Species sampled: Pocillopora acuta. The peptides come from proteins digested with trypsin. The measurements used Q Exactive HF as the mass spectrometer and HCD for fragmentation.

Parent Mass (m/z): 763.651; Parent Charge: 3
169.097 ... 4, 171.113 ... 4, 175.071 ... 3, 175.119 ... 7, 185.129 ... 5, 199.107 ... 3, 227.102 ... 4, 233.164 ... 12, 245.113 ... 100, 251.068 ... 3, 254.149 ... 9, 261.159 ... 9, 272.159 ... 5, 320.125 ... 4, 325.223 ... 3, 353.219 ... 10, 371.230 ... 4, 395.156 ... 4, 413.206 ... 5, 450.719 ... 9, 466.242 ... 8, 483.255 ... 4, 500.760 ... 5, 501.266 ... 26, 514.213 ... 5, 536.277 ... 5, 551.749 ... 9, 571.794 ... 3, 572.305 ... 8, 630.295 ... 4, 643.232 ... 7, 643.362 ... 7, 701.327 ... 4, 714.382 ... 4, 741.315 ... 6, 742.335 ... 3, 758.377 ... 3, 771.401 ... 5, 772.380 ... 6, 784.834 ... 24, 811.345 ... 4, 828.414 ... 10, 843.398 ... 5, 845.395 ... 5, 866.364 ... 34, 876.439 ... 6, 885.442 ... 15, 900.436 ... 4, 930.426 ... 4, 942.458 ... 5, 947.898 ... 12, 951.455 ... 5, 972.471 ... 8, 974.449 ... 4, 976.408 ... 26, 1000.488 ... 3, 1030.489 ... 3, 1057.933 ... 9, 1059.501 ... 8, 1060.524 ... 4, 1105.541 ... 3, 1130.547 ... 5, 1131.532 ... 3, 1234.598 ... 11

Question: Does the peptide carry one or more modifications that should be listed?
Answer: No, nothing to report.

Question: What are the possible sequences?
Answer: SSYGYYSTYDSDYRDYQR
P(correct): 99%

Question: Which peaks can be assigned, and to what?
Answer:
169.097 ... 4 ?, 171.113 ... 4 ?, 175.071 ... 3 b2, 175.119 ... 7 y1, 185.129 ... 5 ?, 199.107 ... 3 ?, 227.102 ... 4 ?, 233.164 ... 12 ?, 245.113 ... 100 ?, 251.068 ... 3 ?, 254.149 ... 9 ?, 261.159 ... 9 ?, 272.159 ... 5 ?, 320.125 ... 4 b3-H2O, 325.223 ... 3 ?, 353.219 ... 10 ?, 371.230 ... 4 ?, 395.156 ... 4 b4, 413.206 ... 5 ?, 450.719 ... 9 y6++, 466.242 ... 8 y3, 483.255 ... 4 ?, 500.760 ... 5 ?, 501.266 ... 26 ?, 514.213 ... 5 ?, 536.277 ... 5 ?, 551.749 ... 9 y8++, 571.794 ... 3 ?, 572.305 ... 8 ?, 630.295 ... 4 ?, 643.232 ... 7 ?, 643.362 ... 7 ?, 701.327 ... 4 ?, 714.382 ... 4 ?, 741.315 ... 6 y11++, 742.335 ... 3 ?, 758.377 ... 3 ?, 771.401 ... 5 ?, 772.380 ... 6 ?, 784.834 ... 24 y12++, 811.345 ... 4 ?, 828.414 ... 10 ?, 843.398 ... 5 ?, 845.395 ... 5 ?, 866.364 ... 34 y13++, 876.439 ... 6 ?, 885.442 ... 15 ?, 900.436 ... 4 y6, 930.426 ... 4 ?, 942.458 ... 5 ?, 947.898 ... 12 y14++, 951.455 ... 5 ?, 972.471 ... 8 ?, 974.449 ... 4 ?, 976.408 ... 26 y15++, 1000.488 ... 3 ?, 1030.489 ... 3 ?, 1057.933 ... 9 ?, 1059.501 ... 8 ?, 1060.524 ... 4 ?, 1105.541 ... 3 ?, 1130.547 ... 5 ?, 1131.532 ... 3 ?, 1234.598 ... 11 ?

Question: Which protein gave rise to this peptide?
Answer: RRM domain-containing protein (pdam_00002530, A0A3M6TS97, Pocillopora damicornis), residues 138 to 155 (not unique: other genes encoding it, 1).

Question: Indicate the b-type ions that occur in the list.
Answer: b2 and b4.